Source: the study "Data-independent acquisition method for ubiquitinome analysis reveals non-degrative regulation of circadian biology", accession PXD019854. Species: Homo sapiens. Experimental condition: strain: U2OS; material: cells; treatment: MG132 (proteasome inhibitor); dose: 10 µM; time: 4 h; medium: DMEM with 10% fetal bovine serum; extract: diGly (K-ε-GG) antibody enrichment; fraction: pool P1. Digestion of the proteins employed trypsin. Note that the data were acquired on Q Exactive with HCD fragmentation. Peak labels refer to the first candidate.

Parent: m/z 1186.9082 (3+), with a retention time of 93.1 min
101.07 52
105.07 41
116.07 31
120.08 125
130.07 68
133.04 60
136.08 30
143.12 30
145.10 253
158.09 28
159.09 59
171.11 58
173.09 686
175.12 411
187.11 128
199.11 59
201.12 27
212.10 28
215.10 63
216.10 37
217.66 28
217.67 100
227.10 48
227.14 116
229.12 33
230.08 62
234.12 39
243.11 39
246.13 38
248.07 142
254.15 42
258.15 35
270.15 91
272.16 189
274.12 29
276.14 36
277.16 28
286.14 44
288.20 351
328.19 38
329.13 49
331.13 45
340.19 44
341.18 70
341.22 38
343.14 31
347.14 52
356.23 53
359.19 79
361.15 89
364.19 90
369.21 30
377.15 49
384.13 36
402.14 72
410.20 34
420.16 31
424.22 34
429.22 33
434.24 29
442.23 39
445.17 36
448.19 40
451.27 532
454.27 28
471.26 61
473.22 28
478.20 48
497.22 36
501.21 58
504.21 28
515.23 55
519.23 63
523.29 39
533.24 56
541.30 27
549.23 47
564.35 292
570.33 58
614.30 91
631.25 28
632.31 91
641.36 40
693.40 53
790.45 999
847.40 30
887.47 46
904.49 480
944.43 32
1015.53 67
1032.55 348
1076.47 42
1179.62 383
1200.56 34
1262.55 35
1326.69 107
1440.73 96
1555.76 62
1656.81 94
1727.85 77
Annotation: imm(Q) at 101.07 | imm(F) at 120.08 | imm(C(cam)) at 133.04 | imm(Y) at 136.08 | internal AV-CO at 143.12 | a2 at 145.10 | y1-NH3 at 158.09 | imm(W) at 159.09 | internal AV at 171.11 | b2 at 173.09 | y1 at 175.12 | internal VS at 187.11 | internal PE-CO at 199.11 | internal LS at 201.12 | internal NP at 212.10 | internal DV at 215.10 | internal SQ at 216.10 | internal PE at 227.10 | internal LD at 229.12 | internal ND at 230.08 | internal QN at 243.11 | internal C[Carbamidomethyl]L-CO at 246.13 | internal SC[Carbamidomethyl] at 248.07 | b3-H2O at 254.15 | internal AVS at 258.15 | b3 at 272.16 | internal C[Carbamidomethyl]L at 274.12 | internal FQ at 276.14 | internal LY at 277.16 | internal DVA at 286.14 | y2 at 288.20 | internal LDV at 328.19 | internal VSC[Carbamidomethyl]-H2O at 329.13 | internal TDN at 331.13 | internal PEL at 340.19 | b4-H2O at 341.18 | internal SC[Carbamidomethyl]L-H2O at 343.14 | internal VSC[Carbamidomethyl] at 347.14 | internal K[GG]L at 356.23 | b4 at 359.19 | internal SC[Carbamidomethyl]L at 361.15 | internal DNF at 377.15 | internal WK[GG] at 429.22 | y3-NH3 at 434.24 | internal SQND at 445.17 | internal SC[Carbamidomethyl]LS at 448.19 | y3 at 451.27 | internal K[GG]LD at 471.26 | internal TDNF at 478.20 | b5-H2O at 501.21 | b5 at 519.23 | y4 at 564.35 | internal K[GG]LDV at 570.33 | b6-H2O at 614.30 | b6 at 632.31 | y5 at 693.40 | y6 at 790.45 | b8 at 847.40 | y7-NH3 at 887.47 | y7 at 904.49 | y8-NH3 at 1015.53 | y8 at 1032.55 | b10 at 1076.47 | y9 at 1179.62 | b11 at 1262.55 | y10 at 1326.69 | y11 at 1440.73 | y12 at 1555.76 | y13 at 1656.81 | y14 at 1727.85
First choice: TAVSC[Carbamidomethyl]LSQNDWK[GG]LDVATDNFFQNPELYIR (confident, 99%)
Mods: carbamidomethylation on C5 and a diglycine remnant of ubiquitin on K12 | Elemental formula: C157H236N42O51S | Calculated mass: 3557.6885 Da | Explained intensity: 85% | Bond coverage: 22 of 28 | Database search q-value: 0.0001 | Measured neutral mass: 3557.703 Da | Order not fixed by the main ion series: T1-A2, S7-Q8, N9-D10, K12-V15